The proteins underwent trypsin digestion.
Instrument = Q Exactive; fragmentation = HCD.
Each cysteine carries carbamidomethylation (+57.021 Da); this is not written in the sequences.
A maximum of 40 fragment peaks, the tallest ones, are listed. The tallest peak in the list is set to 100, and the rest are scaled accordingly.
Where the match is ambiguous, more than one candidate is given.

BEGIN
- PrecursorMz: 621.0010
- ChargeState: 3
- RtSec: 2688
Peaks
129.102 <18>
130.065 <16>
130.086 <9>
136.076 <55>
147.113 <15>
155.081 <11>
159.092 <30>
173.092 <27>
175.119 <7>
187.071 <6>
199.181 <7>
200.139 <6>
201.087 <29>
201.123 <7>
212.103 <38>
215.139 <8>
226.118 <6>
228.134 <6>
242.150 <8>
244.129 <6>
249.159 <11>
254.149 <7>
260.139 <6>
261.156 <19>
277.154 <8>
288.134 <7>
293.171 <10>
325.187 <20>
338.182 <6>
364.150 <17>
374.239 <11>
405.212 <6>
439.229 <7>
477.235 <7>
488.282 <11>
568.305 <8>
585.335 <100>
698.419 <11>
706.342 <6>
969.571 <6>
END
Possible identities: {"AEYLQTWGTLIPNINK": "very strong, 99%"}
Mods: none
Molecular formula: C86H133N21O25
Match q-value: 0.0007
Peak labels: {"147.113": "y(1)", "261.156": "y(2)", "374.239": "y(3)", "488.282": "y(4)", "585.335": "y(5)", "293.171": "y(5)++", "698.419": "y(6)", "969.571": "y(9)", "201.087": "b(2)", "364.150": "b(3)", "477.235": "b(4)", "706.342": "b(6)", "129.102": "y(1)-H2O", "130.086": "y(1)-NH3", "244.129": "y(2)-NH3", "568.305": "y(5)-NH3", "173.092": "a(2)", "200.139": "internal NI-CO", "212.103": "internal PN", "215.139": "internal TL", "228.134": "internal NI", "242.150": "internal LQ", "249.159": "internal YL-CO", "260.139": "internal TW-CO", "277.154": "internal YL", "288.134": "internal TW", "325.187": "internal IPN", "405.212": "internal YLQ", "439.229": "internal PNIN", "136.076": "Imm-Y", "159.092": "Imm-W"}